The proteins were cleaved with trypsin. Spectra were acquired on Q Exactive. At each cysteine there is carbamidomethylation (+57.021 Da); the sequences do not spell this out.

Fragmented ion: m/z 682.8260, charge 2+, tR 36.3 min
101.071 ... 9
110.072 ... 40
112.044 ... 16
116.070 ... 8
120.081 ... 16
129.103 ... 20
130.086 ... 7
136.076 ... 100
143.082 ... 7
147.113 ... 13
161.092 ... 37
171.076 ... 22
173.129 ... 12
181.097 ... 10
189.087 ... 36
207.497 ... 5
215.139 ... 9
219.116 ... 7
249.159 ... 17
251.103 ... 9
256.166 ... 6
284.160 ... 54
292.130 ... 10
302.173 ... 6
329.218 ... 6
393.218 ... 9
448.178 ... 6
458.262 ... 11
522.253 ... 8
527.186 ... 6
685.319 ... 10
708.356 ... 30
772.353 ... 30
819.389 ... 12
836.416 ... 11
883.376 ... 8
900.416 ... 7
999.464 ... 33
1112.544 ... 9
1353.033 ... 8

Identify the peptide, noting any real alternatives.
TSLYQSYEM(+15.99)VK - 99%

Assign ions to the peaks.
y1 at 147.113, y3 at 393.218, y4 at 522.253, y5 at 685.319, y6 at 772.353, y7 at 900.416, b2 at 189.087, b3 at 302.173, y1-18 at 129.103, y1-17 at 130.086, y3-64 at 329.218, y4-64 at 458.262, y6-64 at 708.356, y7-64 at 836.416, y7-17 at 883.376, b2-18 at 171.076, b3-18 at 284.160, a2 at 161.092, internal SY at 251.103, internal YQ at 292.130, imm. Q at 101.071, imm. Y at 136.076

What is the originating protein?
glutamate formimidoyltransferase (TPE_0827, S5ZYW3, Treponema pedis), residues 239 to 249.

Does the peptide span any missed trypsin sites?
No, none.